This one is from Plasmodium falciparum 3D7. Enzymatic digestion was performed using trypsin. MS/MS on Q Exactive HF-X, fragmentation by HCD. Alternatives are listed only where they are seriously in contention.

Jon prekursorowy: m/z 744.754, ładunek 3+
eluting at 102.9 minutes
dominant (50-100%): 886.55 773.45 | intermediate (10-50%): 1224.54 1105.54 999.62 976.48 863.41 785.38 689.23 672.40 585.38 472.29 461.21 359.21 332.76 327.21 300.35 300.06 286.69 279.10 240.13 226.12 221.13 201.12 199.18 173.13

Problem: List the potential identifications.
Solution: YDVKLDEIEKIITSILPSR
Est. probability: 0.99

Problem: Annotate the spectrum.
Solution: 173.13 int(SI-CO), 201.12 int(SI), 279.10 b_2, 359.21 y_3, 472.29 y_4, 585.38 y_5, 672.40 y_6, 773.45 y_7, 863.41 b_7, 886.55 y_8, 976.48 b_8, 999.62 y_9, 1105.54 b_9

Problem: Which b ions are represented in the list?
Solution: b2, b7, b8 and b9.